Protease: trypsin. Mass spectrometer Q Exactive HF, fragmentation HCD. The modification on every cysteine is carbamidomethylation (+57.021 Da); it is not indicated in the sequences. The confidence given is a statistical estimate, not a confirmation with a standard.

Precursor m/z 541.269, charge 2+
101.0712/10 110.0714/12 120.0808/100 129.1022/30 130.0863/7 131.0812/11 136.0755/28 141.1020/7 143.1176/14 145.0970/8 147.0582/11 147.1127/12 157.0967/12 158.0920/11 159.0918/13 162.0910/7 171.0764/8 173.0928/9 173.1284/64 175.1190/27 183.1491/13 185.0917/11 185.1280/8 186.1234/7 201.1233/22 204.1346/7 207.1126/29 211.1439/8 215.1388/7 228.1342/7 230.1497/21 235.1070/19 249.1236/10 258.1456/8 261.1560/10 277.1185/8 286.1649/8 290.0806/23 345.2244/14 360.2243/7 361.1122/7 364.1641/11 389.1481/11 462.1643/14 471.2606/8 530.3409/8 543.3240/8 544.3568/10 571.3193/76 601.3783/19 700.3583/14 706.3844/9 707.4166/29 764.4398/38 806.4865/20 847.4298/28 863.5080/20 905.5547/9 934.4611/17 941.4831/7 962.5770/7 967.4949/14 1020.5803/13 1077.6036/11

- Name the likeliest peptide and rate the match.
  {"FSFEPEGIR": "99%"}

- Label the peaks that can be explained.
  120.0808 is imm. F | 158.0920 is y1-NH3 | 175.1190 is y1 | 207.1126 is a2 | 235.1070 is b2 | 286.1649 is y5²⁺ | 345.2244 is y3 | 364.1641 is b3-H2O | 571.3193 is y5 | 700.3583 is y6 | 847.4298 is y7 | 934.4611 is y8

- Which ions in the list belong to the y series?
  y1, y3, y5, y6, y7 and y8.